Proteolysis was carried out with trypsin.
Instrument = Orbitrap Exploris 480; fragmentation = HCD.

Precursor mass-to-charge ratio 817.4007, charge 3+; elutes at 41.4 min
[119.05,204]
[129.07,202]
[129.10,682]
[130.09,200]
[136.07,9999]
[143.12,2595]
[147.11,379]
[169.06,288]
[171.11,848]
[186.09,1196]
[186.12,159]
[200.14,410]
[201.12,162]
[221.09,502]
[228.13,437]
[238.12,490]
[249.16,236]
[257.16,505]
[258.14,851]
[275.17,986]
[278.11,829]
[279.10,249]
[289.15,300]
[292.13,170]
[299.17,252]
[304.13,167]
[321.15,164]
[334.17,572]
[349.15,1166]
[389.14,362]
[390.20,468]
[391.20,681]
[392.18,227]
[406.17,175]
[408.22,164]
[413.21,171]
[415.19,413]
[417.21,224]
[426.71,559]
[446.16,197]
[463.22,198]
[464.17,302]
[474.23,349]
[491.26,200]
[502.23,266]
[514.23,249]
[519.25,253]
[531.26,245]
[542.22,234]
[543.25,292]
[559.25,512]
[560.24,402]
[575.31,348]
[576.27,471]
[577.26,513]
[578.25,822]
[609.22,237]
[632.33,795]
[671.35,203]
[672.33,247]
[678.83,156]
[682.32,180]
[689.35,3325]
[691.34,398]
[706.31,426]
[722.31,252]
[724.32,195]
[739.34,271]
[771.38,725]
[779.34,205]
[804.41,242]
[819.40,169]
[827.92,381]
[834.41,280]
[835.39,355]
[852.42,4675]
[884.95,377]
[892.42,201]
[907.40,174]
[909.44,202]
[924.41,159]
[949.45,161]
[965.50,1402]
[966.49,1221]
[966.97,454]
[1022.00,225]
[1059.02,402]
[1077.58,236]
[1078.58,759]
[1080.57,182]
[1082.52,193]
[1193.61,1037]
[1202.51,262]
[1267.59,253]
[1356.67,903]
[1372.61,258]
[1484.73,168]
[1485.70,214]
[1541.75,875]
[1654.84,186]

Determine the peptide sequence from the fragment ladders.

The precursor, m/z 817.4007 with charge state 3+, has neutral mass 2449.180 Da.

y ions: C-terminus first, starting mass water plus a proton (19.018):
y1 147.11: +128.09 = K
y2 275.17: +128.06 = Q
y3 390.20: +115.03 = D
y5 575.31: +185.11 = possibly G + K (order not shown)
y6 632.33: +57.02 = G
y7 689.35: +57.02 = G
y8 852.42: +163.07 = Y
y9 965.50: +113.08 = L/I
y10 1078.58: +113.08 = L/I
y11 1193.61: +115.03 = D
y12 1356.67: +163.06 = Y
y13 1484.73: +128.06 = Q
y14 1541.75: +57.02 = G
y15 1654.84: +113.09 = L/I
Gap between the last y ion and the whole peptide (MH+): 795.35 = a gap, left open

Series: b; read from: N-terminus; start: a proton (1.007):
b2 171.11: +170.10 = possibly A + V, or G + L/I (order not shown)
b3 334.17: +163.06 = Y
b4 391.20: +57.03 = G
b5 519.25: +128.05 = Q
b6 682.32: +163.07 = Y
b8 909.44: +227.12 = possibly A + R, or L/I + N, or Q + V (order not shown)
b? 1372.61: +463.17 = a gap, left open
b? 1485.70: +113.09 = L/I

Across the two ladders, b 682.32 to the complement of y 1654.84: 114.03 = N

Sequence with mass gaps: [170.10 Da]YGQYNLGQYDLLYGG[185.11 Da]DQK. L = Leu or Ile.

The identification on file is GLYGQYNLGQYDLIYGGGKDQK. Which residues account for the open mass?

170.10 = GL (calculated 170.106)
185.11 = GK (calculated 185.116)
The whole peptide comes to 2449.191 Da, against 2449.180 measured.

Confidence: 99%
Annotation: 136.07 [imm. Y] | 852.42 [y8] | 689.35 [y7] | 143.12 [a2] | 965.50 [y9] | 186.09 [internal-GQ] | 349.15 [internal-YGQ] | 1193.61 [y11] | 275.17 [y2] | 1356.67 [y12] | 1541.75 [y14] | 258.14 [y2-NH3] | 171.11 [b2] | 278.11 [internal-YN] | 632.33 [y6] | 1078.58 [y10] | 771.38 [y14²⁺] | 129.10 [y1-H2O] | 391.20 [b4] | 334.17 [b3] | 426.71 [y8²⁺] | 257.16 [y2-H2O] | 221.09 [internal-YG] | 390.20 [y3] | 228.13 [internal-NL] | 200.14 [internal-NL-CO] | 1059.02 [y19²⁺] | 827.92 [y15²⁺] | 147.11 [y1] | 884.95 [y16²⁺] | 835.39 [y8-NH3] | 575.31 [y5] | 464.17 [internal-GQYD] | 834.41 [y8-H2O] | 502.23 [b5-NH3] | 1372.61 [b12] | 519.25 [b5] | 299.17 [internal-LGQ] | 279.10 [internal-YD] | 672.33 [y7-NH3] | 392.18 [internal-YDL] | 1022.00 [b19-H2O²⁺] | 1485.70 [b13] | 779.34 [b7-NH3] | 671.35 [y7-H2O] | 909.44 [b8] | 892.42 [b8-NH3] | 491.26 [a5] | 130.09 [y1-NH3] | 1654.84 [y15] | 682.32 [b6] | 406.17 [internal-QYN] | 413.21 [internal-NLGQ] | 292.13 [internal-QY] | 819.40 [y15-NH3²⁺] | 1484.73 [y13] | 949.45 [b9-NH3] | 186.12 [internal-GK] | 678.83 [y12²⁺]